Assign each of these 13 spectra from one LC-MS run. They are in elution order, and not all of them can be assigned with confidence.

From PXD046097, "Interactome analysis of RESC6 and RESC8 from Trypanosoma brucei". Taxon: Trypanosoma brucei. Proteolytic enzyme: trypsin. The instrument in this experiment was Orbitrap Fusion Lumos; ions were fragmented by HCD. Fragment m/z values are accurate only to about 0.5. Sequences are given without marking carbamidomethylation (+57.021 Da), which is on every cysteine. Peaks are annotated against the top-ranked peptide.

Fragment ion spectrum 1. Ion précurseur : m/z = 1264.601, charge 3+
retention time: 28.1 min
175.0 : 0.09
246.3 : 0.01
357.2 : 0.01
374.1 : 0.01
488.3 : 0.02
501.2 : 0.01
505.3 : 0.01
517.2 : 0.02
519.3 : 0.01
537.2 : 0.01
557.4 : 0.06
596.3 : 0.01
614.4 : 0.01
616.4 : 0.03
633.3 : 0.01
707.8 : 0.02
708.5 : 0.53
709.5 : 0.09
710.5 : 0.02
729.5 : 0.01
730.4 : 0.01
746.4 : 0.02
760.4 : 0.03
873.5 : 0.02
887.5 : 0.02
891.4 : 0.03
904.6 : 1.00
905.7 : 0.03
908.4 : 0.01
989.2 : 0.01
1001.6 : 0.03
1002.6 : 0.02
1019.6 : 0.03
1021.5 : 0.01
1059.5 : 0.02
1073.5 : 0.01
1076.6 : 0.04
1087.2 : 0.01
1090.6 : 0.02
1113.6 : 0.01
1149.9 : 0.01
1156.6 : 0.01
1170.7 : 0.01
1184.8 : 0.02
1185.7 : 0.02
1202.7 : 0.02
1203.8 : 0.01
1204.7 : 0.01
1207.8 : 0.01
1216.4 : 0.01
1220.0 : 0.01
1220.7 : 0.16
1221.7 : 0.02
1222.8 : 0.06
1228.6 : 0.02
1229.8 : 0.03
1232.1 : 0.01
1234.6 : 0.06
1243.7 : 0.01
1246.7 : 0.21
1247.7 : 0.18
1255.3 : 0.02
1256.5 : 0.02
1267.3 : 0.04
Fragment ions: [(904.6, "b8+"), (1246.7, "y10-NH3+"), (1247.7, "y10-NH3+ isotope"), (1220.7, "y20++"), (175.0, "y1+"), (905.7, "b8+ isotope"), (887.5, "b8-NH3+")]
ID: DLQPSAEYCVWLCAKGYEGIWGFWNEEARVR with an M+2 precursor, weak or IARQALAEHSLGDAHHIDDMHMLVYM(ox)DSERSAR, very weak
Another sequence also explains some of the peaks.

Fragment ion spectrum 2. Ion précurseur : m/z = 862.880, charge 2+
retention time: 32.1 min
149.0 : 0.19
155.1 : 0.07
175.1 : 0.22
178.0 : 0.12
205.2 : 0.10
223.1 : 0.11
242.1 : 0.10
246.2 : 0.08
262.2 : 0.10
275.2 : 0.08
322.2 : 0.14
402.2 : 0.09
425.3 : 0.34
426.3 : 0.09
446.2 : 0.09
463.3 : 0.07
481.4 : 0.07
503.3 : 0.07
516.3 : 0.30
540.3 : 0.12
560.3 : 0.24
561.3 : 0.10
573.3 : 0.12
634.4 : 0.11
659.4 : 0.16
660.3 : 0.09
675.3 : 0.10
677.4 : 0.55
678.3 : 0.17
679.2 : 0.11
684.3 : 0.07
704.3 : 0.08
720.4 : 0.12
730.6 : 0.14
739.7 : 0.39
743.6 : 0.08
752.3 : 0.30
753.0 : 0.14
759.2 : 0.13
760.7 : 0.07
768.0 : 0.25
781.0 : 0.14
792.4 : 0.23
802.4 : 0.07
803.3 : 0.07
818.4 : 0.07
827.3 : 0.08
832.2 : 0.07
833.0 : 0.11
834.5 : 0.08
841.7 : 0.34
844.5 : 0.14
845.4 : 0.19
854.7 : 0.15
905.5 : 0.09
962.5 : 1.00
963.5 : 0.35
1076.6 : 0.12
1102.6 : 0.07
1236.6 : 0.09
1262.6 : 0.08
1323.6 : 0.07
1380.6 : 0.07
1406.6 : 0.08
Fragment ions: [(962.5, "y8+"), (677.4, "y5+"), (963.5, "y8+ isotope"), (425.3, "y3+"), (792.4, "y6+"), (175.1, "y1+"), (678.3, "y5+ isotope"), (659.4, "y5-H2O+"), (540.3, "y4+"), (205.2, "b2+"), (262.2, "y2+"), (905.5, "y7+"), (446.2, "b5+"), (426.3, "y3+ isotope"), (760.7, "y13++"), (802.4, "b8-NH3+")]
ID: FGPGSCRGLDHDYSR with an M+1 precursor, strong
Mods: only the fixed ones
Matched intensity: 38%

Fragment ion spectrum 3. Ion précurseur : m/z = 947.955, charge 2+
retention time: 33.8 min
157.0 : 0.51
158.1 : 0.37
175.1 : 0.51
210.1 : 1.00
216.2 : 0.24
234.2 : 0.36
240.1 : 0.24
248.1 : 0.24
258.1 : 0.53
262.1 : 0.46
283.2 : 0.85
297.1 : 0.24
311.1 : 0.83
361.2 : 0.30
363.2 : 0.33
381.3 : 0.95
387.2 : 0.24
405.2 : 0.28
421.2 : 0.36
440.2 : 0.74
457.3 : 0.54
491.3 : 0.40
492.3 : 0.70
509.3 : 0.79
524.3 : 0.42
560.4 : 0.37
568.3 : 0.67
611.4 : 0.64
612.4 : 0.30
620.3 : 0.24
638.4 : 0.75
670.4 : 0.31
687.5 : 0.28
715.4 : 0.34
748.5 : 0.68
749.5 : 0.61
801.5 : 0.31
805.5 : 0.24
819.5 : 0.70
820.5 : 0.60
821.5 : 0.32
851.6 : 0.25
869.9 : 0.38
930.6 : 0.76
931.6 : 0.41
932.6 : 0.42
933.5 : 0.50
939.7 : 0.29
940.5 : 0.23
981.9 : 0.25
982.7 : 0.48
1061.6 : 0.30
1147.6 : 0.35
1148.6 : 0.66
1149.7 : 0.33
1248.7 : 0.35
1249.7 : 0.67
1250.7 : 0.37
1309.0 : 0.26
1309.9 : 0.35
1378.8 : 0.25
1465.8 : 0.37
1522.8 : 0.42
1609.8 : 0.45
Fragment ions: [(819.5, "y7+"), (748.5, "y6+"), (1249.7, "y11+"), (1148.6, "y10+"), (611.4, "y5+"), (258.1, "a3+"), (175.1, "y1+"), (262.1, "y2+"), (1609.8, "y15+"), (1522.8, "y14+"), (932.6, "y8+"), (524.3, "y4+"), (869.9, "y16++"), (1250.7, "y11+ isotope"), (1465.8, "y13+"), (1147.6, "b12+"), (1149.7, "y10+ isotope"), (612.4, "y5+ isotope"), (1061.6, "y9+"), (361.2, "y3+"), (939.7, "precursor-NH3++"), (1378.8, "y12+"), (805.5, "y15++")]
ID: GVESGSETSQ(deam)LAHSYVSR, strong
Mods: deamidation on Q10
Matched intensity: 35%
Organism: Trypanosoma brucei

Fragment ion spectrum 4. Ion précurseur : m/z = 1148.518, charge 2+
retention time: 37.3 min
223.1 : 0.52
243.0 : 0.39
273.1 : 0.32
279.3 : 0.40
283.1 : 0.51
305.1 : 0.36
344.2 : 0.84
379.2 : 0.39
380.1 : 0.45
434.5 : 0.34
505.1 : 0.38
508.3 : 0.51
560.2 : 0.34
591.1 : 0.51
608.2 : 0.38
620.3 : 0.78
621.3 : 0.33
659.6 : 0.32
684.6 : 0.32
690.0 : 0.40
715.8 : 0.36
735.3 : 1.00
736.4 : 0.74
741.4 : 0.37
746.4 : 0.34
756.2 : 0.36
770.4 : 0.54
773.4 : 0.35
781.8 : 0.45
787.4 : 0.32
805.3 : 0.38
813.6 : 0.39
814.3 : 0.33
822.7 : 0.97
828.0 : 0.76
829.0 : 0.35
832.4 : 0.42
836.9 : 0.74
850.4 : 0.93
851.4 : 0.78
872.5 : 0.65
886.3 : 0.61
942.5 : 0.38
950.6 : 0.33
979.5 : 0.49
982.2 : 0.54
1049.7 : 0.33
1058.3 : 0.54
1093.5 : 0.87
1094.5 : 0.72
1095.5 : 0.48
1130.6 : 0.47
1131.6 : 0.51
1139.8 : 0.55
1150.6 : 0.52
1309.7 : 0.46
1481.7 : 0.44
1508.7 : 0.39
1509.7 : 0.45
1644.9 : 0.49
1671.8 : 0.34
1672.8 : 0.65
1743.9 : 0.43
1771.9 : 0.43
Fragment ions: [(1672.8, "b14+"), (1139.8, "precursor-H2O++"), (283.1, "y2+"), (979.5, "b8+"), (1309.7, "b11+"), (1509.7, "b13+"), (1771.9, "b15+"), (787.4, "y7+")]
ID: YN(deam)RADDDKDSQSLYVAGNTY, moderate or YNRADDDKDSQ(deam)SLYVAGNTY, very weak
Positional isomers that this scan does not fully resolve.
Organism: Trypanosoma brucei

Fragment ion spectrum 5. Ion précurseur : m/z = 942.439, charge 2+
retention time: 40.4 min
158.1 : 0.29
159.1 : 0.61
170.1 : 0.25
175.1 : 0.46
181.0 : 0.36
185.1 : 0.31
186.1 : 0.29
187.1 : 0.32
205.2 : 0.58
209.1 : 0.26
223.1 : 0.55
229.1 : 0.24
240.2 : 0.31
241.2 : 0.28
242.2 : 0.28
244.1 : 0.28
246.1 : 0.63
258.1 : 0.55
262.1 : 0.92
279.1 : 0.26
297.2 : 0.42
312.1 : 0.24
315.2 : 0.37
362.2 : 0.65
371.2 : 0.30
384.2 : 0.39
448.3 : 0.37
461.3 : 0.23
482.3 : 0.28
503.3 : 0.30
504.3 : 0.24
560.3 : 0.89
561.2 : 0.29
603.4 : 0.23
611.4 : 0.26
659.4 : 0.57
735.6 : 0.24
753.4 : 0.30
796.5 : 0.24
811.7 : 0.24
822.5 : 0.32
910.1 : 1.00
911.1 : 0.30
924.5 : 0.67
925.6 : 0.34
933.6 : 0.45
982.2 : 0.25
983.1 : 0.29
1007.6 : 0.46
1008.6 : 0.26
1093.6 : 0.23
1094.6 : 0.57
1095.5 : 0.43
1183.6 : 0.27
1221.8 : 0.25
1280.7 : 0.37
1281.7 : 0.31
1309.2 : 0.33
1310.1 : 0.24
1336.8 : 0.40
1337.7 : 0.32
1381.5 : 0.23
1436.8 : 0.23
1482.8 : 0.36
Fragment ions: [(262.1, "b2+"), (362.2, "y3+"), (159.1, "immonium W"), (1336.8, "y11+"), (448.3, "b3+"), (1337.7, "y11+ isotope"), (244.1, "b2-H2O+"), (611.4, "y10++"), (1221.8, "y10+"), (811.7, "y13++"), (461.3, "y4+"), (1093.6, "y9+")]
ID: NM(ox)WVDKELCTEVSQK with an M+1 precursor, strong or NMW(ox)VDKELCTEVSQK with an M+1 precursor, very weak
Positional isomers that this scan does not fully resolve.
Mods: oxidation on M2
Matched intensity: 20%
Organism: Trypanosoma brucei

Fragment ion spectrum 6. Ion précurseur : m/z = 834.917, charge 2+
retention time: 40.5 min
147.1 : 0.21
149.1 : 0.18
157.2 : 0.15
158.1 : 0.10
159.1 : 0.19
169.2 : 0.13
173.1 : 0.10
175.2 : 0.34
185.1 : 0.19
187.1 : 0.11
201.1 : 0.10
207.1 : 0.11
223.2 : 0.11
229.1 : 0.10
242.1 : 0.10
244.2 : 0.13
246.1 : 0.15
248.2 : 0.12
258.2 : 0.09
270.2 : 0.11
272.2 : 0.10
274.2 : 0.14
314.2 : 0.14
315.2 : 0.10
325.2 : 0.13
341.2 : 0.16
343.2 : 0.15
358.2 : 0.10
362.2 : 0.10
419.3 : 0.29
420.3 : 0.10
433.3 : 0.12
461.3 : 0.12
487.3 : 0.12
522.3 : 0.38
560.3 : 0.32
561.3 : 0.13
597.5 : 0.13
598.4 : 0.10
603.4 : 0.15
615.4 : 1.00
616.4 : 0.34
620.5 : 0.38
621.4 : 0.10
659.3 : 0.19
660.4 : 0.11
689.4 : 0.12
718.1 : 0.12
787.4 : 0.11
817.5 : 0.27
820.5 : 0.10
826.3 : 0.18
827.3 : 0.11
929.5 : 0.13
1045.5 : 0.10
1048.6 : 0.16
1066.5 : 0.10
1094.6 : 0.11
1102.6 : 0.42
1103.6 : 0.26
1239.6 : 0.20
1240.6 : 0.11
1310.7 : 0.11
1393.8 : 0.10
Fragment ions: [(615.4, "y6+"), (616.4, "y6+ isotope"), (419.3, "y4+ or b4+"), (147.1, "y1+"), (826.3, "precursor-H2O++"), (314.2, "b3-H2O+"), (597.5, "y11++ or y6-H2O+"), (929.5, "y9+"), (718.1, "y14++"), (207.1, "a2+"), (362.2, "y3+"), (258.2, "y2-NH3+")]
ID: FSPSGTYNSIPVGSQK, strong
Mods: none
Matched intensity: 26%
Organism: Trypanosoma brucei

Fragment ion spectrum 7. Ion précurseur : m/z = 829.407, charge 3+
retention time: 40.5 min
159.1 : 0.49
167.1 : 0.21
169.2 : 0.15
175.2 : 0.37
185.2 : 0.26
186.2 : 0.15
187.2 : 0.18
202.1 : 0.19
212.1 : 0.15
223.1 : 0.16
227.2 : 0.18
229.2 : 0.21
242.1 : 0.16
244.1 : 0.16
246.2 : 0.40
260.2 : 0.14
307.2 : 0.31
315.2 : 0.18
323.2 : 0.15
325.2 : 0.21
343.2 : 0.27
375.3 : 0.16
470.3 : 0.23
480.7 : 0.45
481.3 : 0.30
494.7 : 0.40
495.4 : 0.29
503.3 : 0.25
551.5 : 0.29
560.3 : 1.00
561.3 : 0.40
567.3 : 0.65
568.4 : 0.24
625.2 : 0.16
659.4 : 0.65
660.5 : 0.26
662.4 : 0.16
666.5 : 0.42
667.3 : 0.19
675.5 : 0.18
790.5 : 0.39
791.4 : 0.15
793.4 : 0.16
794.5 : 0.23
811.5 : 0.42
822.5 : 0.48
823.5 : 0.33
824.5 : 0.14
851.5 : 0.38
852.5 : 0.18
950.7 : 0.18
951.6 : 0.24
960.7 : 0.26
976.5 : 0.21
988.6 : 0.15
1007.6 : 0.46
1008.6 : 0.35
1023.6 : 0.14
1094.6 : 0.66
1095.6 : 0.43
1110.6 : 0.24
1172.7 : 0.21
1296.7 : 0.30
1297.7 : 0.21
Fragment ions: [(567.3, "y4+ or b5+"), (666.5, "b6+ or b12-H2O++"), (494.7, "b9++"), (851.5, "b8+"), (307.2, "y2+"), (551.5, "b10++"), (794.5, "b7+"), (470.3, "y3+ or b4+"), (852.5, "b8+ isotope"), (675.5, "b12++"), (244.1, "b2+"), (625.2, "b11++"), (793.4, "y6-NH3+"), (323.2, "b3-H2O+"), (988.6, "b9+")]
ID: SRPEPVQGHLFTYYKDPYCK with an M+1 precursor, very strong
Mods: only the fixed ones
Matched intensity: 22%
Organism: Trypanosoma brucei

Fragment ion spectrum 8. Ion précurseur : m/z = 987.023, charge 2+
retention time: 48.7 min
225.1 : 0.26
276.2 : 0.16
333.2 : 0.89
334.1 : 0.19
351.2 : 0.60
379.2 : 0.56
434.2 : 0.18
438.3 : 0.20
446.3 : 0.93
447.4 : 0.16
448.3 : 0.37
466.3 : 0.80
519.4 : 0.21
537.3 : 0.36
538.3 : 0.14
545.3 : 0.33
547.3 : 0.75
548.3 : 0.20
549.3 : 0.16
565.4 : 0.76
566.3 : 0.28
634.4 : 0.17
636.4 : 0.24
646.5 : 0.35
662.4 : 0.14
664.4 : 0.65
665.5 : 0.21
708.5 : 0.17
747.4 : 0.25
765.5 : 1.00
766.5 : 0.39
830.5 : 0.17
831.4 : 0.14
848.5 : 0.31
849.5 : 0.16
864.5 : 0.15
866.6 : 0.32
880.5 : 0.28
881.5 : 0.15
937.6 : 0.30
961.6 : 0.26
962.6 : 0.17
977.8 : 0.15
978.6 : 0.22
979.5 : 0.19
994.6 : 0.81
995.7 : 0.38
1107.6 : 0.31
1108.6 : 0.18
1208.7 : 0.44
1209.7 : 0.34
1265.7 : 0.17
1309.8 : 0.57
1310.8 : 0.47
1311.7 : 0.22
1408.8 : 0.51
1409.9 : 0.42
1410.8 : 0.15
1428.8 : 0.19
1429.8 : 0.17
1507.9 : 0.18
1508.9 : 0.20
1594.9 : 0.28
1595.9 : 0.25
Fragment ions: [(765.5, "y7+ or b8+"), (446.3, "y4+"), (333.2, "y3+"), (994.6, "y10+"), (466.3, "b5+"), (565.4, "b6+"), (547.3, "b6-H2O+ or b12++"), (664.4, "b7+"), (1309.8, "y13+"), (379.2, "b4+"), (1408.8, "y14+"), (1310.8, "y13+ isotope"), (1208.7, "y12+"), (1409.9, "y14+ isotope"), (995.7, "y10+ isotope"), (448.3, "b5-H2O+"), (537.3, "a6+"), (646.5, "b7-H2O+"), (1209.7, "y12+ isotope"), (545.3, "y5+"), (866.6, "b9+ or y17++"), (1107.6, "y11+"), (848.5, "b9-H2O+"), (937.6, "y9+"), (566.3, "b6+ isotope"), (880.5, "y8+"), (1594.9, "y16+"), (961.6, "b10-H2O+"), (1595.9, "y16+ isotope"), (747.4, "b8-H2O+ or y7-H2O+"), (636.4, "a7+"), (665.5, "b7+ isotope"), (1508.9, "y15+ isotope"), (438.3, "a5+"), (1428.8, "b15+"), (1108.6, "y11+ isotope"), (1507.9, "y15+"), (962.6, "b10-H2O+ isotope"), (708.5, "y6+"), (1265.7, "b14+"), (1429.8, "b15+ isotope"), (276.2, "y2+"), (849.5, "b9-H2O+ isotope"), (447.4, "y4+ isotope"), (881.5, "y8+ isotope")]
ID: LGAHSVVTTLGGN(deam)GYVIGEK, strong
Mods: deamidation on N13
Matched intensity: 81%
Organism: Trypanosoma brucei

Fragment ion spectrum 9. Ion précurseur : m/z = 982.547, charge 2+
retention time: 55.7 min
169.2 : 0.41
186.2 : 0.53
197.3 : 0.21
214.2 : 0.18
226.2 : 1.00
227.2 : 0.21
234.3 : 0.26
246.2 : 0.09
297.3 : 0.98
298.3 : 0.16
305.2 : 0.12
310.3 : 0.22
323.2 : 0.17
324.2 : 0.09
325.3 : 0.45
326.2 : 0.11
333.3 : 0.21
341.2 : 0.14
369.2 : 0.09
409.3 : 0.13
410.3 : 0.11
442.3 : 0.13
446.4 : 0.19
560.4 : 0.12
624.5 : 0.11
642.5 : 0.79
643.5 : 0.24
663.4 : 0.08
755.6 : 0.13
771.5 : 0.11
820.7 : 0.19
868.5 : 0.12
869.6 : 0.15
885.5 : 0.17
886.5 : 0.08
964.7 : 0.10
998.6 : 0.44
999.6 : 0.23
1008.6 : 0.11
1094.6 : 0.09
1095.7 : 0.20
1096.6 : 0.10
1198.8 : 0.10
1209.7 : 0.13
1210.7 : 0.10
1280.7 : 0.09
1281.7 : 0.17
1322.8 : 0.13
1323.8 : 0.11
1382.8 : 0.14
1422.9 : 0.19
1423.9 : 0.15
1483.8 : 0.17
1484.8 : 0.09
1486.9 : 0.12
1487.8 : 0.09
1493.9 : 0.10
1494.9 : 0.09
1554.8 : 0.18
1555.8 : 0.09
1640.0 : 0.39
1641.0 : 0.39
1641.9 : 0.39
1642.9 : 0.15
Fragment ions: [(1382.8, "y12+"), (1209.7, "b11+"), (305.2, "y2-NH3+"), (964.7, "b9-NH3+"), (1094.6, "b10+"), (663.4, "y11++")]
ID: LLLKLGDVEIDYDPGFR with an M+1 precursor, very weak

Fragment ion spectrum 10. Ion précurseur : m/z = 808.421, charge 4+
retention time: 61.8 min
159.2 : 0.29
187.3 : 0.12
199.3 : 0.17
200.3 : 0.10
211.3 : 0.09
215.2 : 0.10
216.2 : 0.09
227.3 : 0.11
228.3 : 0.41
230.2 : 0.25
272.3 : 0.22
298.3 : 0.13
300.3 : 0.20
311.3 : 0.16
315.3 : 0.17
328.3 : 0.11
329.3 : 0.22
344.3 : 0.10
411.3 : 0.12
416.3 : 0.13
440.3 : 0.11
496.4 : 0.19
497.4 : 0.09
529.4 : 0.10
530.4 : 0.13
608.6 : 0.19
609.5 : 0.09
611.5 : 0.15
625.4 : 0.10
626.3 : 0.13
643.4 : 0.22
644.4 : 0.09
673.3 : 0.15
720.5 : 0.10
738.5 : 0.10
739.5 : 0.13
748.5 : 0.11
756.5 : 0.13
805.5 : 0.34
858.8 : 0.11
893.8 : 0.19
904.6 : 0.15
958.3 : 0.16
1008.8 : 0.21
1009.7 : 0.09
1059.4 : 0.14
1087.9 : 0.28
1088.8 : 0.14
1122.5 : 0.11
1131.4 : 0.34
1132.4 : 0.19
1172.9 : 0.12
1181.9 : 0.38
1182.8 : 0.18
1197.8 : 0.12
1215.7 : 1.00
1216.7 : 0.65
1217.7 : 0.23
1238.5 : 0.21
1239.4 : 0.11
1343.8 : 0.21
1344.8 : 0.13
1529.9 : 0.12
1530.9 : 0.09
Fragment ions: nothing assigned
ID: no confident match

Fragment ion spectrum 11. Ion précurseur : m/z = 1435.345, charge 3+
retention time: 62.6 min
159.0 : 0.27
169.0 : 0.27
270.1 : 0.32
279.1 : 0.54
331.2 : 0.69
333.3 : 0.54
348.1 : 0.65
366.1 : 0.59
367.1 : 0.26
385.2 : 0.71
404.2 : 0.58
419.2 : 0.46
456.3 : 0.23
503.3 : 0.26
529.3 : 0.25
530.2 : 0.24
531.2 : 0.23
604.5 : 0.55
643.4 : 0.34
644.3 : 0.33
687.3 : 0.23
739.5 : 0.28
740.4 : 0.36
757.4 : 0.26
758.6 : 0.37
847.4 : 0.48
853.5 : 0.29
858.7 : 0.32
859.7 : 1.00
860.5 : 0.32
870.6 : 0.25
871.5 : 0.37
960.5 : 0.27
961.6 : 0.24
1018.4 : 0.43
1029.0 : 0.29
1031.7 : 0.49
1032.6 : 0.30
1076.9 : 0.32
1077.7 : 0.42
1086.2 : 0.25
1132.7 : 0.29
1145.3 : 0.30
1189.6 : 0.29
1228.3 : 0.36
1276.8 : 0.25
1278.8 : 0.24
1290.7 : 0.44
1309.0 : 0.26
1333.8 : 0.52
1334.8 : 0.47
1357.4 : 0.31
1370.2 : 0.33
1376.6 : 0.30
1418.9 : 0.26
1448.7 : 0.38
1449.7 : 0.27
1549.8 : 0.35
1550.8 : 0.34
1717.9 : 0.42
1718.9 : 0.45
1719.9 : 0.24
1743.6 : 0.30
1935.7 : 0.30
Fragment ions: nothing assigned
ID: unassigned

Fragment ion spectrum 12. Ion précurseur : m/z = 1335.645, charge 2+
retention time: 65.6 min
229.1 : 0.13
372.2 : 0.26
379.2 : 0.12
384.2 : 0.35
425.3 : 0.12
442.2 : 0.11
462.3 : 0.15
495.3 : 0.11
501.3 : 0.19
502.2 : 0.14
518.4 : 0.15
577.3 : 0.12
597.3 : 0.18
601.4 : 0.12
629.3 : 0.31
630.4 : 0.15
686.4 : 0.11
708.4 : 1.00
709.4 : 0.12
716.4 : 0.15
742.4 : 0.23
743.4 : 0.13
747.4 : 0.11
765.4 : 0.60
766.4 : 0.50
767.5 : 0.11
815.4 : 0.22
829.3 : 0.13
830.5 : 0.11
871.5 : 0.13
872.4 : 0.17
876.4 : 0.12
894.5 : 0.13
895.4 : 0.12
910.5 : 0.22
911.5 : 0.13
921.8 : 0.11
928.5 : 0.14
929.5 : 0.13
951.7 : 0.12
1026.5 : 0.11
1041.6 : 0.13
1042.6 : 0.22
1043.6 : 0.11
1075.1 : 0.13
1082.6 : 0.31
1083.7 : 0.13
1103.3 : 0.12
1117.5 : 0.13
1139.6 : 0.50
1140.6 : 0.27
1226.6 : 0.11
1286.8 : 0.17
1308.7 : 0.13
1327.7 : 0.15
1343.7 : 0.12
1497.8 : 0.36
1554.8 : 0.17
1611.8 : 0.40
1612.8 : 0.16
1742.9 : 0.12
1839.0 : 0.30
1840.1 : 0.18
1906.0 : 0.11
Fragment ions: [(765.4, "y7+"), (1611.8, "b15-H2O+"), (629.3, "b5+"), (1140.6, "y10+"), (372.2, "b3+"), (742.4, "b6+"), (815.4, "b15++"), (910.5, "b8-H2O+"), (501.3, "b4+"), (597.3, "y5+"), (1327.7, "b12-NH3+"), (630.4, "b5+ isotope"), (928.5, "b8+"), (743.4, "b6+ isotope"), (1041.6, "y9+"), (1308.7, "y12-H2O+"), (894.5, "y8+"), (601.4, "a5+"), (1742.9, "y16+"), (379.2, "y3+"), (876.4, "y8-H2O+"), (747.4, "y7-H2O+"), (1906.0, "b17+"), (921.8, "y17++")]
ID: AYHEQLSVSEISN(deam)AVFEPASMMTK, weak or AYHEQ(deam)LSVSEISNAVFEPASMMTK, very weak or AYHEQLSVSEISNAVFEPASMMTK with an M+1 precursor, very weak

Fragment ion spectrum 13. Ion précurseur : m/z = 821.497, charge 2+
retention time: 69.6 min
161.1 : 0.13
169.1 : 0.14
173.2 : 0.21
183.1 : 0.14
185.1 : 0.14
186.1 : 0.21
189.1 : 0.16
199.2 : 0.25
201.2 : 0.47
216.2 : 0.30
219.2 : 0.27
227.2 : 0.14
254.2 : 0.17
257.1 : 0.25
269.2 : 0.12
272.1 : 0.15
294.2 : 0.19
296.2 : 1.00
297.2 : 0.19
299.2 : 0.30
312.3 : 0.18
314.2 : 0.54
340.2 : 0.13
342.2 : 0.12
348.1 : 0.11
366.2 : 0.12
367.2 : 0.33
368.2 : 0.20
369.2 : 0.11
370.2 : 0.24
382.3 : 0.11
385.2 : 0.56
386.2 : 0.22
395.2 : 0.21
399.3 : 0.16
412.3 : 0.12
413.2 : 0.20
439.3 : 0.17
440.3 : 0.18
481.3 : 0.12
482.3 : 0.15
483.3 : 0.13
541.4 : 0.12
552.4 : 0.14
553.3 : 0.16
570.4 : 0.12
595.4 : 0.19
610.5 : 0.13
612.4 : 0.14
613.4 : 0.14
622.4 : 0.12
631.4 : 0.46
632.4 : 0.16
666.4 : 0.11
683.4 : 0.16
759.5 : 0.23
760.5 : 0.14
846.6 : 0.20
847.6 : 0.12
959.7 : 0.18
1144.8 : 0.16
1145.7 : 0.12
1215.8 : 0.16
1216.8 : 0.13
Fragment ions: [(296.2, "b3-H2O+"), (314.2, "b3+"), (201.2, "b2+"), (631.4, "y6+"), (219.2, "y2+"), (759.5, "y7+"), (173.2, "a2+"), (846.6, "y8+"), (595.4, "b6-NH3+"), (959.7, "y9+"), (399.3, "a4+"), (1215.8, "y12+"), (632.4, "y6+ isotope"), (1144.8, "y11+"), (683.4, "b7+"), (612.4, "b6+"), (183.1, "b2-H2O+"), (760.5, "y7+ isotope"), (1216.8, "y12+ isotope"), (1145.7, "y11+ isotope"), (847.6, "y8+ isotope"), (666.4, "b7-NH3+")]
ID: LSLLANALSKPTLTSL, very strong
Mods: none
Matched intensity: 42%